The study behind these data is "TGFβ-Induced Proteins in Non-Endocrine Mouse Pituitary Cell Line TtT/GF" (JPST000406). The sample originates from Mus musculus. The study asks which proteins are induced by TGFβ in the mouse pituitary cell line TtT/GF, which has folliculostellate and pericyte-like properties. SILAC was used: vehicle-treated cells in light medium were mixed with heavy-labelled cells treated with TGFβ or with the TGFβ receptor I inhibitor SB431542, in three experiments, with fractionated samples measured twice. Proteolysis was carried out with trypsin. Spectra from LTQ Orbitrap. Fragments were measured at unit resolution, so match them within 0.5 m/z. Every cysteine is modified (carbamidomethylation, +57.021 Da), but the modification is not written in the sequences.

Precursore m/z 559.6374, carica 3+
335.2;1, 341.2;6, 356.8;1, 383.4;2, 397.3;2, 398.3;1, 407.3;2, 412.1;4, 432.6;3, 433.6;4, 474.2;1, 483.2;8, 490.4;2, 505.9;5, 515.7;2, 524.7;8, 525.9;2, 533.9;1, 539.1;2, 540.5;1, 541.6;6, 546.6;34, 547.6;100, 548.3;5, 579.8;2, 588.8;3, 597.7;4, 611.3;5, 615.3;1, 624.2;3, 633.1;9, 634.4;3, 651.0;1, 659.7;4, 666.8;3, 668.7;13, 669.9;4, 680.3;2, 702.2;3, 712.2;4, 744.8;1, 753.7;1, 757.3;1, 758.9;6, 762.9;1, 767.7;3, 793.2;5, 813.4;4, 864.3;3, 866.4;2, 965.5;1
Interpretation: AALAHSEIATTQAASTK[Label:13C(6)] [high, 99%]
Backbone bonds with an ion: 8 of 16; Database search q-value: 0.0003; Protein match: Plectin (Plec, Q9QXS1); Protein positions: 2752-2768; Species: Mus musculus; Measured neutral mass: 1675.890 Da; Order not fixed by the main ion series: A1-E7, S15-K17
Fragment assignments: 341.2: y3, 412.1: y4, 483.2: y5, 611.3: y6, 813.4: y8, 680.3: b7, 397.3: b8(2+), 432.6: b9(2+), 965.5: b10, 597.7: b12(2+), 633.1: b13(2+), 668.7: b14(2+), 524.7: b11-18(2+), 588.8: b12-18(2+)